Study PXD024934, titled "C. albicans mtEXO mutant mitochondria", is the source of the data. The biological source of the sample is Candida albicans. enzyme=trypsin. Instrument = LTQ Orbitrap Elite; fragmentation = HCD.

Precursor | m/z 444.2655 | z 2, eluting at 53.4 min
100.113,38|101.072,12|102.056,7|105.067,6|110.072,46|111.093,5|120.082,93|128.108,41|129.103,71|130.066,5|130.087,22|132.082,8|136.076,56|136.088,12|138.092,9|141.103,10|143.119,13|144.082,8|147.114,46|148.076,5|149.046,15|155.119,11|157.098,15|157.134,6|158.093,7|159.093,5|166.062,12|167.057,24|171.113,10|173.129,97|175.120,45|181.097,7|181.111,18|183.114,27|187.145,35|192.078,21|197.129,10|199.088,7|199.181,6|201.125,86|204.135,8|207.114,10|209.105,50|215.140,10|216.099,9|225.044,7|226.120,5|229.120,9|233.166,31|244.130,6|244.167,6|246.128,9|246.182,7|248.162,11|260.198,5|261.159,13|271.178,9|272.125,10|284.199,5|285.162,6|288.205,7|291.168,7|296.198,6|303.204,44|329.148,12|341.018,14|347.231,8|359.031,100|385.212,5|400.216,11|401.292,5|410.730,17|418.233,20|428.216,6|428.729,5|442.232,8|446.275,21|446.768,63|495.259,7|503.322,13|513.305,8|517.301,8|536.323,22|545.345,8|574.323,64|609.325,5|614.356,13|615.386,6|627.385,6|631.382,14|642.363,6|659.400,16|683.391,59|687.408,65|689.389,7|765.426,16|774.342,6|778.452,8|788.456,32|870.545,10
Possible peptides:
1. VTLGVDGVK | 99%
Elemental formula: C39H70N10O13
Theoretical neutral mass: 886.5124 Da
Cleavages seen: 8 of 8
From protein: Malate dehydrogenase (MDH1-1, Q5AMP4)
Position in protein: 286-294
Neutral mass: 886.516 Da
Fragment annotation: 147.114 = y(1), 246.182 = y(2), 303.204 = y(3), 418.233 = y(4), 517.301 = y(5), 574.323 = y(6), 687.408 = y(7), 788.456 = y(8), 201.125 = b(2), 129.103 = y(1)-H2O, 130.087 = y(1)-NH3, 183.114 = b(2)-H2O, 296.198 = b(3)-H2O, 173.129 = a(2), 272.125 = internal GVD, 329.148 = internal GVDG, 385.212 = internal LGVD